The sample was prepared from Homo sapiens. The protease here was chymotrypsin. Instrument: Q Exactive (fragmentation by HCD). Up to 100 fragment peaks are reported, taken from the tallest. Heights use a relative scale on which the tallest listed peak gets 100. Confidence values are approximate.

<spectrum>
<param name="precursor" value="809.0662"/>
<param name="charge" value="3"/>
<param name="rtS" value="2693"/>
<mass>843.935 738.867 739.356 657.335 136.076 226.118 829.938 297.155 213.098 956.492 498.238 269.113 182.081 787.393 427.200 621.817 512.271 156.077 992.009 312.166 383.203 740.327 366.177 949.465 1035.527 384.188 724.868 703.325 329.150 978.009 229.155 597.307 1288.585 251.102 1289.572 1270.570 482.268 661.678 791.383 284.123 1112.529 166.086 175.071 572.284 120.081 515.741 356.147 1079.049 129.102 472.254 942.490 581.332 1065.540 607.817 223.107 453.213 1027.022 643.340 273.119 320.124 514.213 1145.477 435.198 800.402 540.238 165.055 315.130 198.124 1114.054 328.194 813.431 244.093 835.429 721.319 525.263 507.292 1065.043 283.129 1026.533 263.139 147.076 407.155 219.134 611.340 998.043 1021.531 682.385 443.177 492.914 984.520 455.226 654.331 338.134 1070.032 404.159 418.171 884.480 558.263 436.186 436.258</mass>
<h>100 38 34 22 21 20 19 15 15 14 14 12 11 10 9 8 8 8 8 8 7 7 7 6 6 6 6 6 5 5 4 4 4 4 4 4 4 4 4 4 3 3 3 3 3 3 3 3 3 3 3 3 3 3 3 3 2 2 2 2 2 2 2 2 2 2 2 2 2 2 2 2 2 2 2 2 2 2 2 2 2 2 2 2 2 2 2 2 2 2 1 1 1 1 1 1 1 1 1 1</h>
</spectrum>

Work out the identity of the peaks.
136.076 -> imm(Y), 147.076 -> internal SS-CO, 175.071 -> internal SS, 182.081 -> y_1, 198.124 -> internal PQ-CO, 226.118 -> internal PQ, 251.102 -> y_2-H2O, 269.113 -> y_2, 297.155 -> internal PQA, 338.134 -> y_3-H2O, 356.147 -> y_3, 384.188 -> internal PQAS, 436.258 -> internal PLPQ, 443.177 -> y_4, 507.292 -> internal PLPQA, 514.213 -> y_5, 515.741 -> b_9 2+, 572.284 -> b_10 2+, 621.817 -> b_11 2+, 657.335 -> b_12 2+, 703.325 -> b_6, 721.319 -> y_7-H2O, 738.867 -> b_13 2+, 787.393 -> b_14 2+, 835.429 -> b_15-NH3 2+, 843.935 -> b_15 2+, 949.465 -> y_9, 956.492 -> b_17 2+, 992.009 -> b_18 2+, 1027.022 -> b_19-NH3 2+, 1035.527 -> b_19 2+, 1070.032 -> b_20-H2O 2+, 1079.049 -> b_20 2+, 1112.529 -> y_10, 1114.054 -> b_21-NH3 2+

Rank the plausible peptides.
{"RMGSRDTPELVAYPLPQASSSY": "99%"}